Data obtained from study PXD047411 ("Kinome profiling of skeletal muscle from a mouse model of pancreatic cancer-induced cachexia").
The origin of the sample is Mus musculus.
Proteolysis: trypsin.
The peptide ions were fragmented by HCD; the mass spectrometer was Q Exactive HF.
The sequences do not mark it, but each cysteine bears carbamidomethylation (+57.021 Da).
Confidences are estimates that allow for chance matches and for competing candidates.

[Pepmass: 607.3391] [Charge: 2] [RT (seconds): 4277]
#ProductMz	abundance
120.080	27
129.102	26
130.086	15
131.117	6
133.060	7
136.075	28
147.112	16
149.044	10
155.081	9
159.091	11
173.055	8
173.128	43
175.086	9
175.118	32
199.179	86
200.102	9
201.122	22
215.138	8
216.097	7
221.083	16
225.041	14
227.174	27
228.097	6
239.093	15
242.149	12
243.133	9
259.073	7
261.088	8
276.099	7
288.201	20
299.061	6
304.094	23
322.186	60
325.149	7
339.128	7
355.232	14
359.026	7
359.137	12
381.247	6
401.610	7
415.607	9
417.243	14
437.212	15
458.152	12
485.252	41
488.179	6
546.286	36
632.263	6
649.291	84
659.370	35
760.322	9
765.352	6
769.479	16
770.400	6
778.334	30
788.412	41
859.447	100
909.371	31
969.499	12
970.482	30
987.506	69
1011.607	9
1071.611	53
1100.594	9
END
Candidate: LLQAEIEELR - 0.50; else LLQAELEELR - 0.50
Measured neutral mass: 1212.664 Da
Identified fragments (top candidate): y1 175.118, a2 199.179, internal-QA 200.102, internal-EI-CO 215.138, b2 227.174, internal-LQ 242.149, internal-EI 243.133, y2 288.201, b3 355.232, y3 417.243, y8-H2O^2 485.252, y4 546.286, y5 659.370, y6-H2O 770.400, y6 788.412, y7 859.447, y8-H2O 969.499, y8-NH3 970.482, y8 987.506, y9 1100.594